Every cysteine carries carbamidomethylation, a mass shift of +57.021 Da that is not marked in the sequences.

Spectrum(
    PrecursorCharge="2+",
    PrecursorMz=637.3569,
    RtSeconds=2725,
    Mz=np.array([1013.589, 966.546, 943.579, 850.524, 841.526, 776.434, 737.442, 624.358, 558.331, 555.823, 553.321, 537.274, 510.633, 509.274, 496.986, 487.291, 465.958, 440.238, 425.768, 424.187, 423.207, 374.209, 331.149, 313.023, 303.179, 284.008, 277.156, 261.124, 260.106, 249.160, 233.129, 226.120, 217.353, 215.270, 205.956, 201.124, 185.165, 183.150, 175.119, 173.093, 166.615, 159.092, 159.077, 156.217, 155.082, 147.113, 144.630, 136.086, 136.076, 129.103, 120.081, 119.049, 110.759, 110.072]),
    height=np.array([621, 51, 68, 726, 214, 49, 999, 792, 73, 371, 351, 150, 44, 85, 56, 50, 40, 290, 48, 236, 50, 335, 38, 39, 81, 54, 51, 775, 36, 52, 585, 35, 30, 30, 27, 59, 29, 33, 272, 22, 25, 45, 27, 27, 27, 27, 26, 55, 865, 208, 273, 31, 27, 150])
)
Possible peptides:
- YPYLLAIHQR - 99%
Mods: none; Elemental formula: C61H92N16O14; Monoisotopic mass: 1272.6979 Da; Protein: Zinc finger protein 785 (ZNF785, A8K8V0); Protein positions: 267-276; Neutral mass: 1272.699 Da; Order taken from the database: none
Identified fragments:
m/z 737.442: y6
m/z 136.076: Y immonium
m/z 624.358: y5
m/z 261.124: b2
m/z 850.524: y7
m/z 1013.589: y8
m/z 233.129: a2
m/z 555.823: y9^2+
m/z 553.321: y4
m/z 374.209: int(PYL)
m/z 440.238: y3
m/z 175.119: y1
m/z 424.187: b3
m/z 110.072: H immonium
m/z 537.274: b4
m/z 509.274: a4
m/z 303.179: y2
m/z 558.331: int(PYLLA)
m/z 249.160: int(YL-CO)
m/z 277.156: int(YL)
m/z 487.291: int(PYLL)
m/z 423.207: y3-NH3
m/z 425.768: y7^2+

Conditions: Source organism: Homo sapiens. Fragmented by HCD.